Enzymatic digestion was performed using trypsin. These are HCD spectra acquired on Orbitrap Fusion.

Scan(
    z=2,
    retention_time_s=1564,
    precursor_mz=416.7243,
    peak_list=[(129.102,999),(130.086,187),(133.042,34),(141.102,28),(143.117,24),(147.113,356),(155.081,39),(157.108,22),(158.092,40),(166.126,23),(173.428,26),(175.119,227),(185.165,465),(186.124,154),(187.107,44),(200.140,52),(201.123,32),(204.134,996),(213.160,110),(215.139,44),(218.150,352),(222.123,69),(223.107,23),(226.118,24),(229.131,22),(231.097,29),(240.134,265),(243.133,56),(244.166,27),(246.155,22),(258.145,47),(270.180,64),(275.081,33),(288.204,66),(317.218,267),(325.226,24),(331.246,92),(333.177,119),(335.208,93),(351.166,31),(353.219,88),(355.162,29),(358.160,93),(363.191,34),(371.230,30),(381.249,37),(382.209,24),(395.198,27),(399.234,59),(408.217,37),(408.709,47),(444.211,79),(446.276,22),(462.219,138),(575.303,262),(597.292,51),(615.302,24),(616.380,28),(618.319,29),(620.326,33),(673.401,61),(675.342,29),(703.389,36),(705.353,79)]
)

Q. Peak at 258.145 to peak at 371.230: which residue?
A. Difference 113.085, in line with leucine or isoleucine (L/I) (residue mass 113.084).

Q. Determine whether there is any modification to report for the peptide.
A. Modifications to report: none.

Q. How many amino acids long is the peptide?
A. The peptide is 7 residues long.

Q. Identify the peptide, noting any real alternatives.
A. {"EKIEDAK": "fairly confident, 90%"}

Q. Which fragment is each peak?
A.
| m/z | ion |
|---|---|
| 129.102 | y1-H2O |
| 130.086 | y1-NH3 |
| 147.113 | y1 |
| 200.140 | y2-H2O |
| 201.123 | y2-NH3 |
| 218.150 | y2 |
| 240.134 | b2-H2O |
| 258.145 | b2 |
| 333.177 | y3 |
| 353.219 | b3-H2O |
| 358.160 | int IED |
| 371.230 | b3 |
| 444.211 | y4-H2O |
| 462.219 | y4 |
| 575.303 | y5 |
| 597.292 | b5-H2O |
| 615.302 | b5 |

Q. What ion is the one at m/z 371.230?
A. Ion b3 is the peak at m/z 371.230: the first 3 residues (EKI), charge 1+.